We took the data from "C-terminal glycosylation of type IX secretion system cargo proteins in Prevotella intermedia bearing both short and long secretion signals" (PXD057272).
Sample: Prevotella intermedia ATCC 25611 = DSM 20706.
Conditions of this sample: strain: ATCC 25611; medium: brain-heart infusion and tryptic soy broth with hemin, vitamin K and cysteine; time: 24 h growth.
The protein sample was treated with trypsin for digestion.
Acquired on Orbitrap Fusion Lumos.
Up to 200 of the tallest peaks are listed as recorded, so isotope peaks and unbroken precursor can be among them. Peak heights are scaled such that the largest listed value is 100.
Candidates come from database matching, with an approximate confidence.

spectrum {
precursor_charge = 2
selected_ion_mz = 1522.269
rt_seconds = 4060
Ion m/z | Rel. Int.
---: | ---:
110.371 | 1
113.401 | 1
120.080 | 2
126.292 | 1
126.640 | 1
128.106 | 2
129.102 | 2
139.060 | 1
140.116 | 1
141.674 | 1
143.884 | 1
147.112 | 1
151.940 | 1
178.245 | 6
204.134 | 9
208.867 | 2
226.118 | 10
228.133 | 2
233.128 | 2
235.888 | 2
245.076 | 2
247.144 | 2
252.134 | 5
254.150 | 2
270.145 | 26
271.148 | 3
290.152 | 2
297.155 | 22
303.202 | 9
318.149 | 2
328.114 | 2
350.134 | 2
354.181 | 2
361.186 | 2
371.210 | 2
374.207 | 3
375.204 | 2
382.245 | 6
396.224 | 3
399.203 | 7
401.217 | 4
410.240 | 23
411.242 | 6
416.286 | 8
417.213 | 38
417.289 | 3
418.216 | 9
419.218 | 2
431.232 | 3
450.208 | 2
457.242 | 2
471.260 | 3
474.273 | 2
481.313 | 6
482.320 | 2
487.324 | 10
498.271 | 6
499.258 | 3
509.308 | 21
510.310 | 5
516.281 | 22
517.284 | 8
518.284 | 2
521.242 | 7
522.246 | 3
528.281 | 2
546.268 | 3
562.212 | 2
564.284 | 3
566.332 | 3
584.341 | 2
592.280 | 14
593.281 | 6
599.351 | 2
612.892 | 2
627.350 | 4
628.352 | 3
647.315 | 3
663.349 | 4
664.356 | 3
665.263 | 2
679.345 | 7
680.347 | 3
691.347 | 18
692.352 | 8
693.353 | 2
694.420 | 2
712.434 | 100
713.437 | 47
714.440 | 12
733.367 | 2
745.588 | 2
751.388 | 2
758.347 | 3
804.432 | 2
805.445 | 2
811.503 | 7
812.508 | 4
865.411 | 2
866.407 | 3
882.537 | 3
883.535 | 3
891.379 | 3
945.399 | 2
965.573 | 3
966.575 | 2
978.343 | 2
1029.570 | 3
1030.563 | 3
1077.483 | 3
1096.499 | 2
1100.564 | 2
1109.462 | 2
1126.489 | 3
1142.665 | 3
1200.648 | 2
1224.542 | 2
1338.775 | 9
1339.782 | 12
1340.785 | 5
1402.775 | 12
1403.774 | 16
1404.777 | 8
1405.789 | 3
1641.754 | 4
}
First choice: none found